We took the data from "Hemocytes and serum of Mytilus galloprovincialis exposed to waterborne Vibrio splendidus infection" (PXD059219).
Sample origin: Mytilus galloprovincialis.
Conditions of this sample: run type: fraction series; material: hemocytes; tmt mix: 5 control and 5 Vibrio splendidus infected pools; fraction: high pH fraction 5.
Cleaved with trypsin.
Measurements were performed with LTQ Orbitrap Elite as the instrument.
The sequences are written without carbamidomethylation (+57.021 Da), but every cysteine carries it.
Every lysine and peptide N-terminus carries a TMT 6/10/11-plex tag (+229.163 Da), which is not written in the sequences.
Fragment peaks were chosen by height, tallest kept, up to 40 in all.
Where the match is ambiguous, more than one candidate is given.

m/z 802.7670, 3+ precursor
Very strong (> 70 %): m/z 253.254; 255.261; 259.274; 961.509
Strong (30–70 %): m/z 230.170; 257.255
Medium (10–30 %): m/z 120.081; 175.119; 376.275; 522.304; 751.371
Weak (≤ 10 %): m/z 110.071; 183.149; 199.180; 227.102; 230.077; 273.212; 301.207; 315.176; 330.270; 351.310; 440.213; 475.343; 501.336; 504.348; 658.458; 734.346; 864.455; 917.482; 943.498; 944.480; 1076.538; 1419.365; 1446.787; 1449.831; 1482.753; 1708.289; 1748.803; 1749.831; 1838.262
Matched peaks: F immonium = 120.081; y1 = 175.119; tag ion = 230.170; a1 = 273.212; b1 = 301.207; internal NDPL = 440.213; y4 = 522.304; b2 = 658.458; y6-NH3 = 734.346; y6 = 751.371; y7 = 864.455; y8-H2O = 943.498; y8-NH3 = 944.480; y8 = 961.509; y9 = 1076.538; y15 = 1748.803
Match: AKPEQGFNDPLNDFTVR [0.99]
Theoretical neutral mass: 2405.2745 Da
Bonds covered: 8 of 16
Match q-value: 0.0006
Source protein: RAC serine/threonine-protein kinase (MGAL_10B008663, A0A8B6CMV6)
Organism: Mytilus galloprovincialis
Observed mass: 2405.279 Da